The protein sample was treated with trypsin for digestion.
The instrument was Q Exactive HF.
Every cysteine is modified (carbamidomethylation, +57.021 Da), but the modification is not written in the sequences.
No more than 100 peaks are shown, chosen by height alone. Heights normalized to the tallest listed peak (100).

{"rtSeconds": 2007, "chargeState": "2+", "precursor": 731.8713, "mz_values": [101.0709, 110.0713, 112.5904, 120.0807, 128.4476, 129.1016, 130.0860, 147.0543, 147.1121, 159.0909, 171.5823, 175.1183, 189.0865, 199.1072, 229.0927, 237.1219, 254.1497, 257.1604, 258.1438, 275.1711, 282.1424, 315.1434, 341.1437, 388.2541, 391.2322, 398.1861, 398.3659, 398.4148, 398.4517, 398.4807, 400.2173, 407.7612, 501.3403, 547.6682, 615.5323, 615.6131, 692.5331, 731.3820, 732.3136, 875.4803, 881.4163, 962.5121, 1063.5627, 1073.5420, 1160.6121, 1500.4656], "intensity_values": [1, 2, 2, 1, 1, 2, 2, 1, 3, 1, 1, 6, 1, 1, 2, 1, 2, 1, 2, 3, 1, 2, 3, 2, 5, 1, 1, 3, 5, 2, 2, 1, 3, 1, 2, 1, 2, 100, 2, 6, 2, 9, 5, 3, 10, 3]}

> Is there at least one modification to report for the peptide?
The answer is no.

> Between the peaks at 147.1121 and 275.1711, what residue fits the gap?
The difference is 128.0590, which corresponds to glutamine (Q), residue mass 128.0586.

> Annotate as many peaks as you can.
y1 +K (147.1121); y2 +Q (275.1711); y3 +I (388.2541); y4 +I (501.3403); y8 (875.4803); y9 +S (962.5121); y10 +T (1063.5627); y11 +P (1160.6121); b2 +ST (189.0865); y1-H2O (129.1016); y1-NH3 (130.0860); y2-H2O (257.1604); y2-NH3 (258.1438); internal-PT (199.1072); immonium Q (101.0709)

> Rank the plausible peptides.
STNPTSGTTDIIQK (0.99)

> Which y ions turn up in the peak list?
y1, y2, y3, y4, y8, y9, y10 and y11.

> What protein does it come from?
Putative talin (A0A3Q0KS78), residues 1914 to 1927.